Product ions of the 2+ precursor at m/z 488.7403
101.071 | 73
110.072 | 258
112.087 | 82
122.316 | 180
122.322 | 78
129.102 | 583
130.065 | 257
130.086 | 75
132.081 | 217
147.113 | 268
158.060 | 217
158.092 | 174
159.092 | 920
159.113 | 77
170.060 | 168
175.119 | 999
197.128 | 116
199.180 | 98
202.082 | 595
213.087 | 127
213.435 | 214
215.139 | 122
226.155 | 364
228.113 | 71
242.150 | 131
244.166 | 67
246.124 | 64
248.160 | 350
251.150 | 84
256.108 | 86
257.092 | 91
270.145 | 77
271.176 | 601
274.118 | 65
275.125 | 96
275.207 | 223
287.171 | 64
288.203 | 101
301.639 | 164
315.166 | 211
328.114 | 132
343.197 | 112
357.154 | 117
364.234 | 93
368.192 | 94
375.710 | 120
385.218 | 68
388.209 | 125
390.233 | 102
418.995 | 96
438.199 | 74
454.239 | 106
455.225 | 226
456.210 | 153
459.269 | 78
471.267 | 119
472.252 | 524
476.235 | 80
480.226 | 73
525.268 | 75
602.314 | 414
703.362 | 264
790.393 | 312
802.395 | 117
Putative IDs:
#1 WSTPDDKK (0.99)
Modifications: none | Monoisotopic mass: 975.4662 Da | Error: -0.1 ppm | Cleavages seen: 6 of 7 | From protein: Fetuin-B (fetub.L, A0A1L8GA27) | Position in protein: 245-252 | Protein's organism: Xenopus laevis | Observed mass: 975.466 Da | Termini: one end was not made by the enzyme | Order taken from the database: P4-D5
Identified fragments: y1 +K 147.113; y2 +K 275.207; y3 +D 390.233; y5 +PD 602.314; y6 +T 703.362; y7 +S 790.393; b2 +WS 274.118; y1-H2O 129.102; y1-NH3 130.086; b2-H2O 256.108; b3-H2O 357.154; a2 246.124; precursor-NH3²⁺ 480.226; int PDD 328.114; int PDDK 456.210; imm(W) 159.092

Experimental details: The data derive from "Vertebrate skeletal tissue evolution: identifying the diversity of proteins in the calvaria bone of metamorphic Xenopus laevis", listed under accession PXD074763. This one is from Xenopus laevis. The study characterises the protein composition of calvaria (frontoparietal) bone from metamorphic Xenopus laevis tadpoles, to compare variation between sister proteins produced by gene duplication. Bone matrix proteins were extracted sequentially with guanidine (E1) and then EDTA (E2) and analysed by shotgun proteomics. Sample details: material: calvaria bone (frontoparietal); time: stage NF60 (metamorphic tadpole). Peptides were generated by digestion with trypsin. Measured on Q Exactive HF-X (HCD).